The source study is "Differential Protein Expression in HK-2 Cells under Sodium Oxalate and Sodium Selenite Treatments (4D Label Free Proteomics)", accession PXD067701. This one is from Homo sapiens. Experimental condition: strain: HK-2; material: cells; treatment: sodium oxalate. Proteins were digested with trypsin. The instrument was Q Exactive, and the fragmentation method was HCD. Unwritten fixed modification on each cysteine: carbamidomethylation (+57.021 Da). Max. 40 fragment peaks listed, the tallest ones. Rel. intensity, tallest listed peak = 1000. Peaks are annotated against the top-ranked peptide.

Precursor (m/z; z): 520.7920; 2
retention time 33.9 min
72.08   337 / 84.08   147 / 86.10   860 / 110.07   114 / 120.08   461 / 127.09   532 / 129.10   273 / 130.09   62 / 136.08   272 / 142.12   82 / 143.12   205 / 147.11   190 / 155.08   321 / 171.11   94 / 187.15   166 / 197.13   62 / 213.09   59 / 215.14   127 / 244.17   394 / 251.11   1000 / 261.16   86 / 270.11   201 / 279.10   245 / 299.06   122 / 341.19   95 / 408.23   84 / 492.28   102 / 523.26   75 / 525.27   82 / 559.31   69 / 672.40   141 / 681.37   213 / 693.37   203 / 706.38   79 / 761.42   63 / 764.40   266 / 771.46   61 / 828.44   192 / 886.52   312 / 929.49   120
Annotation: y1 +K 147.11; y2 +P 244.17; y6 672.40; y7 +V 771.46; y9²⁺ +PD 492.28; b2 +GP 155.08; b3 +D 270.11; y1-H2O 129.10; y1-NH3 130.09; a2 127.09; V immonium 72.08; K-NH3 immonium 84.08; L/I immonium 86.10
Likeliest peptide: GPDVDVTLPK 99%
Mods: none
Chemical formula: C46H77N11O16
Intensity explained: 42%
Backbone bonds with an ion: 6 of 9
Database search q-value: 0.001
Source protein: Neuroblast differentiation-associated protein AHNAK (AHNAK, Q09666)
Location: 4333-4342
Organism: Homo sapiens